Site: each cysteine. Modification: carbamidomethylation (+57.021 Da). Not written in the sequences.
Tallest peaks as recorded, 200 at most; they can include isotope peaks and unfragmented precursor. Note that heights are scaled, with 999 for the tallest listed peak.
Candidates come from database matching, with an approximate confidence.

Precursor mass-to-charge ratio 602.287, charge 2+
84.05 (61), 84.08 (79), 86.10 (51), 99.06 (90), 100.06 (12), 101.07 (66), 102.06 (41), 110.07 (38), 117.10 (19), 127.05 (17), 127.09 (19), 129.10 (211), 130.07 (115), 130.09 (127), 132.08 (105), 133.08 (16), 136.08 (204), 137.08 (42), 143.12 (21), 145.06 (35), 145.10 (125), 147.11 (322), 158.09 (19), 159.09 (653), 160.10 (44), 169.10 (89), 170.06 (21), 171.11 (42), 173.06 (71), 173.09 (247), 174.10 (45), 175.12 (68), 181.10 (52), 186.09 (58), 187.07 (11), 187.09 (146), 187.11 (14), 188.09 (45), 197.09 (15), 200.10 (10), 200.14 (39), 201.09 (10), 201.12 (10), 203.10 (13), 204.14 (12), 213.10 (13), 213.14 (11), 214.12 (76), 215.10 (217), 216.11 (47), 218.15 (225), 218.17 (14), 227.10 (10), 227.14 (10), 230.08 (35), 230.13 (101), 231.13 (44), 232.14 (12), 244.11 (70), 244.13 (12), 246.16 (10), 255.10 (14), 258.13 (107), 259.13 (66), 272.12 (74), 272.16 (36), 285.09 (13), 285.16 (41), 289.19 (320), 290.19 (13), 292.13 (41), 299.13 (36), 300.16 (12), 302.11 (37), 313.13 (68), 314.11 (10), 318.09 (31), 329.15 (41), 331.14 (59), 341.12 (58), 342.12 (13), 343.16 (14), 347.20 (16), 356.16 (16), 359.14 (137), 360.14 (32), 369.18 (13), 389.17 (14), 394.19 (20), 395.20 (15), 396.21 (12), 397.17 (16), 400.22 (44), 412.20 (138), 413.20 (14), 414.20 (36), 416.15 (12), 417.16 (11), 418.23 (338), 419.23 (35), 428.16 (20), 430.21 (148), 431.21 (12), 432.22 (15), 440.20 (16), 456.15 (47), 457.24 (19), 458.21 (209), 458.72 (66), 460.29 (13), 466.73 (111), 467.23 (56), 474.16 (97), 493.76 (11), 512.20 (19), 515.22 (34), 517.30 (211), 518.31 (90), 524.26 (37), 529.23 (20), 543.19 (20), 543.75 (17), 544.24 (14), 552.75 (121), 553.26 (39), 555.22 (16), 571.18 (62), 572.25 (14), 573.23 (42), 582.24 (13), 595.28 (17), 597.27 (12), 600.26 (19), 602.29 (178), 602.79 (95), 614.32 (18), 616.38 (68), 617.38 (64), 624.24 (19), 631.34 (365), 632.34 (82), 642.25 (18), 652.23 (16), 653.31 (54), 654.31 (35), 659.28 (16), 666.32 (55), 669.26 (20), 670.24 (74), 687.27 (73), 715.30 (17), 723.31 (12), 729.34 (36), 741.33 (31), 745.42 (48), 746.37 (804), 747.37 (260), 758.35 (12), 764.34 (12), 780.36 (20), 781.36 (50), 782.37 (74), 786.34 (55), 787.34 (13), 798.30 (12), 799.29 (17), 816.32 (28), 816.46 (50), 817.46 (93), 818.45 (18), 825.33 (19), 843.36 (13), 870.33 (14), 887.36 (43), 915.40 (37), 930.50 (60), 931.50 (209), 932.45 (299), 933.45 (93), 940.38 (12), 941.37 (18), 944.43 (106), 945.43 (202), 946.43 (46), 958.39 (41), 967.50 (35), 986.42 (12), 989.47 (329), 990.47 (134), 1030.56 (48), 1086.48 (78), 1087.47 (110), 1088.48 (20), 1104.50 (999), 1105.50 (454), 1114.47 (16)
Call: VDGWDNVEAAK (prob. 0.99)
PTMs: none; Chemical formula: C52H78N14O19; Calculated mass: 1202.5568 Da; Intensity explained: 65%; Cleavages seen: 10 of 10; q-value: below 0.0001; Taxon: Photorhabdus laumondii; Observed mass: 1202.559 Da
Fragment annotation: 84.05 immonium E-H2O; 84.08 immonium K-NH3; 102.06 immonium E; 129.10 y1-H2O; 130.09 y1-NH3; 145.06 int(DG-CO); 147.11 y1; 159.09 immonium W; 160.10 immonium W isotope; 173.06 int(DG); 173.09 int(EA-CO); 174.10 int(EA-CO) isotope; 187.11 a2; 197.09 b2-H2O; 200.14 y2-H2O; 201.09 int(EA); 201.12 y2-NH3; 214.12 int(NV); 215.10 b2; 216.11 int(GW-CO); 218.15 y2; 230.08 int(DN); 244.11 int(GW); 244.13 a3; 272.12 b3; 272.16 y3-NH3; 289.19 y3; 290.19 y3 isotope; 300.16 int(VEA); 302.11 int(WD); 329.15 int(DNV); 343.16 int(NVE); 359.14 int(DGW); 360.14 int(DGW) isotope; 400.22 y4-H2O; 414.20 int(NVEA); 416.15 int(WDN); 418.23 y4; 419.23 y4 isotope; 466.73 y8++; 467.23 y8++ isotope; 474.16 int(DGWD); 515.22 int(WDNV); 517.30 y5; 518.31 y5 isotope; 543.75 y10-H2O++; 544.24 y10-NH3++; 552.75 y10++; 553.26 y10++ isotope; 555.22 b5-H2O; 573.23 b5; 602.29 precursor++; 602.79 precursor++ isotope; 614.32 y6-NH3; 631.34 y6; 632.34 y6 isotope; 659.28 a6; 669.26 b6-H2O; 670.24 b6-NH3; 687.27 b6; 729.34 y7-NH3; 746.37 y7; 747.37 y7 isotope; 758.35 a7; 786.34 b7; 787.34 b7 isotope; 932.45 y8; 933.45 y8 isotope; 986.42 b9; 989.47 y9; 990.47 y9 isotope; 1086.48 y10-H2O; 1087.47 y10-NH3; 1088.48 y10-NH3 isotope; 1104.50 y10; 1105.50 y10 isotope

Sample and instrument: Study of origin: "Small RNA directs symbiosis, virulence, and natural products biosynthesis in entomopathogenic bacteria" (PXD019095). organism=Photorhabdus laumondii. The protease here was trypsin. MS instrument: Q Exactive.